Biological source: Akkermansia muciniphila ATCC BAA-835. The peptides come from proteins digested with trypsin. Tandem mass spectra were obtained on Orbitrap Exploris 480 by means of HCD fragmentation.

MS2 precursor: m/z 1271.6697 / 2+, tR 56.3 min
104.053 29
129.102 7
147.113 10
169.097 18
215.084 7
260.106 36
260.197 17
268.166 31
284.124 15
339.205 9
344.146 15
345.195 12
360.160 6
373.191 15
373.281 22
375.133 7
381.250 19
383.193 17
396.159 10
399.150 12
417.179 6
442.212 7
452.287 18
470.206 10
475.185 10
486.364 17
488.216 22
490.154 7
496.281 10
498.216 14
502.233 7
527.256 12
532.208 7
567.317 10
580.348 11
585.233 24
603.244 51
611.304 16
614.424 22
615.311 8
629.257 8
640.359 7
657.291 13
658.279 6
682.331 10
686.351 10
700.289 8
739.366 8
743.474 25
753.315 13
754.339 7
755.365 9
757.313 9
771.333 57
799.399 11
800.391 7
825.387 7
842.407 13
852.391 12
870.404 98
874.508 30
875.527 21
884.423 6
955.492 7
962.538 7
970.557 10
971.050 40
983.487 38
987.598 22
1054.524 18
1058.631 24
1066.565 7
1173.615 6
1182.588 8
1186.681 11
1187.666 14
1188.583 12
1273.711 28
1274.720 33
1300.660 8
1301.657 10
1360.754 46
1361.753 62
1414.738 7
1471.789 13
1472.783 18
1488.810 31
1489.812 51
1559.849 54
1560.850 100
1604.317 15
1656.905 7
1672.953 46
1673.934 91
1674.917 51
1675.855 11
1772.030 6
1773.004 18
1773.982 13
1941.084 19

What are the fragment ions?
y_1 (147.11), y_2 (260.20), y_3 (373.28), y_4 (486.36), y_5 (614.42), y_6 (743.47), y_7 (874.51), y_8 (987.60), y_9 (1058.63), y_10 (1186.68), y_11 (1273.71), y_12 (1360.75), y_13 (1488.81), y_14 (1559.85), y_15 (1672.95), y_18++ (970.56), b_3 (260.11), b_4 (373.19), b_5 (488.22), b_6 (603.24), b_7 (700.29), b_8 (771.33), b_9 (870.40), b_10 (983.49), b_11 (1054.52), b_12 (1182.59), y_1-H2O (129.10), y_13-NH3 (1471.79), b_5-H2O (470.21), b_6-H2O (585.23), b_8-H2O (753.32), b_9-H2O (852.39), a_4 (345.20), a_9 (842.41), a_10 (955.49), int(PA) (169.10), int(PAV) (268.17), int(DPA) (284.12), int(LDD) (344.15), int(MLD) (360.16), int(PAVL) (381.25), int(DPAV) (383.19), int(DDPA) (399.15), int(GMLD) (417.18), int(PAVLA) (452.29), int(MLDD) (475.19), int(LMEQ) (502.23), int(PAVLAQ) (580.35), imm. M (104.05), y_11 isotope (1274.72), y_12 isotope (1361.75), y_13-NH3 isotope (1472.78), y_13 isotope (1489.81), y_14 isotope (1560.85)

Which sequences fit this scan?
1. AGMLDDPAVLAQSSQALMEQLLLK 0.99